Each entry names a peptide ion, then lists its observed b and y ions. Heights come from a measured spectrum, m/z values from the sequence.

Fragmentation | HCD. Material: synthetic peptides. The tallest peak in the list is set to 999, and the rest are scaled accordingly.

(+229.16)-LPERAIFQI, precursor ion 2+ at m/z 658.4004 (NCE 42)
> 343.25/999 "b1"
> 973.55/599 "y8"
> 363.23/220 "b4²⁺"
> 528.82/150 "b7²⁺"
> 747.45/120 "y6"
> 569.35/110 "b3"
> 592.85/80 "b8²⁺"
> 398.75/60 "b5²⁺"
> 455.29/50 "b6²⁺"
> 132.10/40 "y1"
> 260.16/30 "y2"
> 725.45/30 "b4"
> 1056.64/20 "b7"

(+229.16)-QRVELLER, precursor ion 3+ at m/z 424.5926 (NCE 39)
> 175.12/999 "y1"
> 371.72/739 "b4²⁺"
> 358.23/430 "b1"
> 530.33/290 "y4"
> 417.25/280 "y3"
> 257.67/250 "b2²⁺"
> 659.37/190 "y5"
> 304.16/170 "y2"
> 428.27/170 "b5²⁺"
> 758.44/120 "y6"
> 484.81/60 "b6²⁺"
> 742.44/60 "b4"
> 549.33/50 "b7²⁺"
> 307.20/40 "b3²⁺"
> 855.52/40 "b5"
> 457.77/30 "y7²⁺"
> 514.33/10 "b2"
> 914.54/10 "y7"

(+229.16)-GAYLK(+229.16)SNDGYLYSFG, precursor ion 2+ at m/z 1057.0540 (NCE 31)
> 654.37/999 "b8²⁺"
> 820.96/989 "b11²⁺"
> 764.41/799 "b10²⁺"
> 902.49/659 "b12²⁺"
> 946.00/430 "b13²⁺"
> 682.88/150 "b9²⁺"
> 596.86/80 "b7²⁺"
> 223.11/70 "y2"
> 521.29/70 "b3"
> 1019.54/70 "b14²⁺"
> 358.23/60 "b2"
> 634.38/60 "b4"
> 1307.74/60 "b8"
> 991.63/50 "b5"
> 287.19/40 "b1"
> 310.14/30 "y3"
> 1527.82/30 "b10"
> 473.20/20 "y4"
> 1192.71/20 "b7"
> 1364.76/20 "b9"
> 1479.73/20 "y11"
> 1640.90/20 "b11"
> 586.29/10 "y5"

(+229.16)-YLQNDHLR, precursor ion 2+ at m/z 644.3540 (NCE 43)
> 425.26/999 "y3"
> 175.12/889 "y1"
> 863.45/649 "b5"
> 393.23/460 "b1"
> 506.32/300 "b2"
> 634.38/170 "b3"
> 288.20/120 "y2"
> 500.76/120 "b6²⁺"
> 895.47/90 "y7"
> 782.39/80 "y6"
> 654.33/50 "y5"
> 748.42/50 "b4"

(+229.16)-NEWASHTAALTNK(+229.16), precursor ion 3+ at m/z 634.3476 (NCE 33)
> 591.37/999 "y3"
> 599.30/809 "b9²⁺"
> 528.26/779 "b7²⁺"
> 563.78/549 "b8²⁺"
> 704.45/490 "y4"
> 490.32/470 "y2"
> 477.74/450 "b6²⁺"
> 817.40/440 "b5"
> 775.49/430 "y5"
> 846.52/340 "y6"
> 730.37/240 "b4"
> 376.28/230 "y1"
> 947.57/190 "y7"
> 473.26/120 "b2"
> 659.34/110 "b3"
> 655.84/80 "b10²⁺"
> 542.82/50 "y8²⁺"
> 954.46/40 "b6"
> 344.21/30 "b1"
> 296.19/10 "y3²⁺"
> 586.34/10 "y9²⁺"

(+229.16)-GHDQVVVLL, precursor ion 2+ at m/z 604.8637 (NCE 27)
> 433.24/999 "b6²⁺"
> 482.77/709 "b7²⁺"
> 383.71/490 "b5²⁺"
> 334.17/120 "b4²⁺"
> 245.19/90 "y2"
> 539.32/70 "b8²⁺"
> 865.47/60 "b6"
> 964.54/50 "b7"
> 766.40/30 "b5"
> 344.25/20 "y3"
> 667.34/10 "b4"

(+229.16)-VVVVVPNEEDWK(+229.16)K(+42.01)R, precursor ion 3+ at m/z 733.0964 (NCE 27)
> 444.78/999 "y4²⁺"
> 329.24/350 "b1"
> 725.51/240 "b5"
> 736.89/230 "y9²⁺"
> 566.82/210 "y6²⁺"
> 935.03/200 "y13²⁺"
> 626.44/190 "b4"
> 502.30/180 "y5²⁺"
> 428.31/170 "b2"
> 175.12/120 "y1"
> 527.38/120 "b3"
> 885.49/100 "y12²⁺"
> 786.42/70 "y10²⁺"
> 835.96/70 "y11²⁺"
> 1012.09/60 "b13²⁺"
> 631.34/30 "y7²⁺"
> 345.22/20 "y2"
> 351.74/20 "y3²⁺"
> 927.03/10 "b12²⁺"
> 1003.59/10 "y5"
> 1194.69/10 "b9"

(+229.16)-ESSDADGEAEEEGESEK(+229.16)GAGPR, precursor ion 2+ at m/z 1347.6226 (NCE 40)
> 648.30/999 "b4"
> 834.37/739 "b6"
> 359.21/460 "b1"
> 1216.65/310 "y10"
> 814.51/260 "y6"
> 1030.58/240 "y8"
> 1020.43/210 "b8"
> 446.24/190 "b2"
> 457.25/190 "y5"
> 930.94/190 "y16²⁺"
> 272.17/120 "y2"
> 719.34/120 "b5"
> 1345.69/120 "y11"
> 533.28/100 "b3"
> 1091.47/100 "b9"
> 1860.88/100 "y16"
> 400.23/90 "y4"
> 891.39/90 "b7"
> 329.19/80 "y3"
> 1674.81/80 "y14"
> 175.12/70 "y1"
> 837.91/70 "y14²⁺"
> 802.39/60 "y13²⁺"
> 1023.97/60 "y18²⁺"

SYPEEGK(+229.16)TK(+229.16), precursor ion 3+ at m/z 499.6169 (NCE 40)
> 575.35/999 "y6²⁺"
> 510.83/919 "y5²⁺"
> 446.31/509 "y4²⁺"
> 623.87/500 "y7²⁺"
> 477.32/180 "y2"
> 376.28/170 "y1"
> 417.79/50 "y3²⁺"
> 251.10/40 "b2"
> 1020.65/10 "y5"

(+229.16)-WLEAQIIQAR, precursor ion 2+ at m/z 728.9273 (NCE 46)
> 658.38/999 "b3"
> 175.12/829 "y1"
> 416.25/729 "b1"
> 729.41/549 "b4"
> 857.47/539 "b5"
> 529.33/460 "b2"
> 246.16/190 "y2"
> 799.48/190 "y7"
> 374.21/160 "y3"
> 487.30/130 "y4"
> 928.52/70 "y8"
> 1041.61/70 "y9"
> 600.38/60 "y5"
> 728.44/60 "y6"
> 970.56/50 "b6"